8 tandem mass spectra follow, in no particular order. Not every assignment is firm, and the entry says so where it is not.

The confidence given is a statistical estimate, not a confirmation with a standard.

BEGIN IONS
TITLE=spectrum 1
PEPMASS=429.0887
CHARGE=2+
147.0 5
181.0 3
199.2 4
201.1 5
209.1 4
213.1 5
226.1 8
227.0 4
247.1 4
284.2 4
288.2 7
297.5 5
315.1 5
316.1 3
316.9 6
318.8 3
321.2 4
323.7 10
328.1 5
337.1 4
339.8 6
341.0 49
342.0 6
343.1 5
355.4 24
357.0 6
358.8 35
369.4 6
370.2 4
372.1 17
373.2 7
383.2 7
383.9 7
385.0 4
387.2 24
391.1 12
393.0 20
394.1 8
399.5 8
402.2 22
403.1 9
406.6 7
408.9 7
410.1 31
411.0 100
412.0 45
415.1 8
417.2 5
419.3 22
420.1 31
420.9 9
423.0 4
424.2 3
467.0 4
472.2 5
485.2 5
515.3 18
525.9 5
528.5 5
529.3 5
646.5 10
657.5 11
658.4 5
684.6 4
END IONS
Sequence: none found

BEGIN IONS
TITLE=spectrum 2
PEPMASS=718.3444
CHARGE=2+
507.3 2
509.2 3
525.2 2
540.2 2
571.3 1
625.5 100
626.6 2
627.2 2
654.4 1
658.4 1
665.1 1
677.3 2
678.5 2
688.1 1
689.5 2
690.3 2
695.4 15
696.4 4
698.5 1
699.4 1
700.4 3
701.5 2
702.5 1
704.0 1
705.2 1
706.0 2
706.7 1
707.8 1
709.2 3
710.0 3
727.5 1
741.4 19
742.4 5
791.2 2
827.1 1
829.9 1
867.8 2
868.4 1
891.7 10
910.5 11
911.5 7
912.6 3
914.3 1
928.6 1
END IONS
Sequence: none found

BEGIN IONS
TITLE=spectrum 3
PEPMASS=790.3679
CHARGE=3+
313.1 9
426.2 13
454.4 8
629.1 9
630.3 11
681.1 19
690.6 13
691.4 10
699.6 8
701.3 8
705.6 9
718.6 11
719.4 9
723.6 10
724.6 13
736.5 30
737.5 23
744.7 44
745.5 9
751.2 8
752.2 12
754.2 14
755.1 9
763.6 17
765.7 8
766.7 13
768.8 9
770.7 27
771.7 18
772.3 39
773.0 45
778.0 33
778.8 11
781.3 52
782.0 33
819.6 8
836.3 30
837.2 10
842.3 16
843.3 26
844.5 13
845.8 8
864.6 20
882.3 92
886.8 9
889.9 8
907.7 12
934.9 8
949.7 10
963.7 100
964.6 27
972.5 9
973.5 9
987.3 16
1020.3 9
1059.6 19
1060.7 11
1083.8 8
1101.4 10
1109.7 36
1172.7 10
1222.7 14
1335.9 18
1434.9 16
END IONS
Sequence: ESNLYC(cam)EIAEGINSYAVGSHR
Confidence: 0.85
Organism: Chlamydomonas reinhardtii; Order taken from the database: E1-S2, N3-L4, C6-I8, A9-I12, N13-R21
Fragment ions:
- 313.1: b3-H2O
- 426.2: b4-H2O
- 454.4: y13+++
- 681.1: y13++
- 690.6: b12++
- 718.6: y19+++
- 772.3: y7-NH3
- 782.0: b14-H2O++
- 882.3: y16++
- 963.7: y17++
- 972.5: y9-H2O
- 1020.3: y18++ or b19-H2O++

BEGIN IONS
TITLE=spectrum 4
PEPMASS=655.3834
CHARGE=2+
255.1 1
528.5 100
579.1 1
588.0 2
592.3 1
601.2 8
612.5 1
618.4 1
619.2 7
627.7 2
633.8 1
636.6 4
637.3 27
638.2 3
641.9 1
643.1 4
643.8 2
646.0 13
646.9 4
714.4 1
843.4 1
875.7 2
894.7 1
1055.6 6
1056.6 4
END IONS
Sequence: no confident match

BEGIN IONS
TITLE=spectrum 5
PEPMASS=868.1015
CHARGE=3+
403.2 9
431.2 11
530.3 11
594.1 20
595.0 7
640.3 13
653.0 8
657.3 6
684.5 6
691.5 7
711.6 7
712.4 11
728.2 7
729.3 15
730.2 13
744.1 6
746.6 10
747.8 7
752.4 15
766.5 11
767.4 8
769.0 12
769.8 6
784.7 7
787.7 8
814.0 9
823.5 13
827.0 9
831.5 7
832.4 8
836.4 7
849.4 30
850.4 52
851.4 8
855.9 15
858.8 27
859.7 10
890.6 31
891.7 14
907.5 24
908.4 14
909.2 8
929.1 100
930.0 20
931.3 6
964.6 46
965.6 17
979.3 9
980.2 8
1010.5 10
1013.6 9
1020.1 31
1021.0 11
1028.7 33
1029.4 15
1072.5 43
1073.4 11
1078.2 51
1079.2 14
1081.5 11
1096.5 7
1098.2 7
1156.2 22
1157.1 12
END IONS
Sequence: QYGVVQAPGQAPQTSDTNKLEGWK
Confidence: 0.90
Organism: Chlamydomonas reinhardtii; Order taken from the database: Q1-Y2, G3-V4, V5-Q6, P8-K24
Fragment ions:
- 431.2: b4-NH3
- 530.3: b5-NH3
- 657.3: b6-H2O
- 728.2: b7-H2O
- 729.3: b7-NH3
- 747.8: b15-H2O++
- 752.4: y13++ or y21+++
- 855.9: b17-H2O++
- 929.1: y17++
- 964.6: y18++
- 1010.5: b10-H2O
- 1028.7: y19++ or b10
- 1072.5: y9-H2O
- 1073.4: y9-H2O isotope
- 1078.2: y20++
- 1081.5: b11-H2O
- 1098.2: b21-H2O++
- 1156.2: y22++

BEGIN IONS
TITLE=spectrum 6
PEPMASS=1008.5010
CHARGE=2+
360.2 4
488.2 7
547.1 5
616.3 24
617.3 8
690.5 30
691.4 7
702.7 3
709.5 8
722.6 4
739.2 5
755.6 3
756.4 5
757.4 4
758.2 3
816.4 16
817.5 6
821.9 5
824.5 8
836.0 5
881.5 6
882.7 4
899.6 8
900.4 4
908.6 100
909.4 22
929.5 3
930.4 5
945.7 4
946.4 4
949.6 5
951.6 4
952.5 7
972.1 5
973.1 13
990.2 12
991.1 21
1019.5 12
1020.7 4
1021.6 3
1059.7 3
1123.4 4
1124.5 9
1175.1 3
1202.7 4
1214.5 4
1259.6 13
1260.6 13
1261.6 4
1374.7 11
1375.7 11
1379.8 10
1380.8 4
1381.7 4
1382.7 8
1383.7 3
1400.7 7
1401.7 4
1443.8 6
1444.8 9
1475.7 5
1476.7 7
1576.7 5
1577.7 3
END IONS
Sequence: unknown

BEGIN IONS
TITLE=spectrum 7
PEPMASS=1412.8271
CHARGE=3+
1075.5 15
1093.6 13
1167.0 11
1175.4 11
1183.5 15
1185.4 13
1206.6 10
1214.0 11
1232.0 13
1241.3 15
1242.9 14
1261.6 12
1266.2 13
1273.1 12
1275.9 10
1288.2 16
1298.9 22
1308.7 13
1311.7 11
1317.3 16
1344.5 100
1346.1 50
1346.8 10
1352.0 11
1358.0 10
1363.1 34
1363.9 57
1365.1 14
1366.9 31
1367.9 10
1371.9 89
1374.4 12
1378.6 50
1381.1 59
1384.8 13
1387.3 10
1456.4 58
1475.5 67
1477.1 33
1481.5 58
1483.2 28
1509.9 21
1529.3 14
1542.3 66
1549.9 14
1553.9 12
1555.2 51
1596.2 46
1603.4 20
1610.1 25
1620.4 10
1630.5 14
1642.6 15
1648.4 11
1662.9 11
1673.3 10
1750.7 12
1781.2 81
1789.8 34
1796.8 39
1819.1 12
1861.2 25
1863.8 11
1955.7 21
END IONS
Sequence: no peptide assigned

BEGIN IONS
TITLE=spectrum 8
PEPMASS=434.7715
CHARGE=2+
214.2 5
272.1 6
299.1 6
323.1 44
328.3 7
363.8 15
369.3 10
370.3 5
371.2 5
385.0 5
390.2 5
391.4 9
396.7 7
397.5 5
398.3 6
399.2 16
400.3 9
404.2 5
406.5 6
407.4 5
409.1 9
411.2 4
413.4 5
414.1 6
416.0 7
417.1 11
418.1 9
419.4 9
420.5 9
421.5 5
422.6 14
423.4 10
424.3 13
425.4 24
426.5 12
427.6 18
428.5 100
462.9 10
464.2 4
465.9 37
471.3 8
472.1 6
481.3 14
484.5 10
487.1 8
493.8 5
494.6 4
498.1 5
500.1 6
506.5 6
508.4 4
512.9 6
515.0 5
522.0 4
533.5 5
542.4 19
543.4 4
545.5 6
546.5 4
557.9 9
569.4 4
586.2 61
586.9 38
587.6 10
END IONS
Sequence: no peptide assigned

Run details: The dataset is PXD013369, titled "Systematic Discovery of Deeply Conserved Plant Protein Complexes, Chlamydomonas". The material is from Chlamydomonas reinhardtii. Co-fractionation mass spectrometry (CF-MS) of Chlamydomonas reinhardtii native protein extracts, used to find conserved plant protein complexes. Whole-organism extract of strain UTEX 90 was separated by size exclusion and by ion exchange chromatography. An attempted nuclear extract of the cell-wall-less strain UTEX 2337 was separated by size exclusion. Each fraction was analysed by LC-MS/MS. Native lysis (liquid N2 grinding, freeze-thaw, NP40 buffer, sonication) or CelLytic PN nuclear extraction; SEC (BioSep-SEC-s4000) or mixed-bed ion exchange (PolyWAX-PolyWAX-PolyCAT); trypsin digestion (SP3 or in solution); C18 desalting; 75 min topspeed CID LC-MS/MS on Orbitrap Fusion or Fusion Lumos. Cleaved with trypsin. Fragment m/z values are accurate only to about 0.5.